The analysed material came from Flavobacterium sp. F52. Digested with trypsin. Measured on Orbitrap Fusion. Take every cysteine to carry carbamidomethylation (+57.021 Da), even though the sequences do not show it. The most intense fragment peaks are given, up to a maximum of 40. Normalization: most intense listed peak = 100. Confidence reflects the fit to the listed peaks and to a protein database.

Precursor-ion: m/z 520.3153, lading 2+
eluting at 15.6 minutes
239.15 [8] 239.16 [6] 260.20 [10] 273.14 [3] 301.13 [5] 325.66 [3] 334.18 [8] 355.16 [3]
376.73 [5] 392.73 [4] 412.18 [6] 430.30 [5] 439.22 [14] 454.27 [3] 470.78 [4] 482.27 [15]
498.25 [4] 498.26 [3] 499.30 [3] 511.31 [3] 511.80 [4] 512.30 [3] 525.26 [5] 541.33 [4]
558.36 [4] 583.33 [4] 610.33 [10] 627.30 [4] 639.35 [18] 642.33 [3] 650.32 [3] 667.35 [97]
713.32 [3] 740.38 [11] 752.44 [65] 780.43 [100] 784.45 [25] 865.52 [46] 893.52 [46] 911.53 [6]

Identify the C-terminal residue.
Lysine, K.

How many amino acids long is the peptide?
9 amino acid residues.

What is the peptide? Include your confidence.
VRPEQGLLK
Match confidence: 99%

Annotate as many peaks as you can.
239.15 b2-NH3
260.20 y2
325.66 b6-NH3++
334.18 b6++
355.16 internal-PEQ
392.73 y7++
412.18 internal-PEQG
430.30 y4
454.27 a4
470.78 y8++
482.27 b4
511.31 p-H2O++
511.80 p-NH3++
525.26 internal-PEQGL
541.33 y5-NH3
558.36 y5
610.33 b5
639.35 a6
650.32 b6-NH3
667.35 b6
752.44 a7
780.43 b7
784.45 y7
865.52 a8
893.52 b8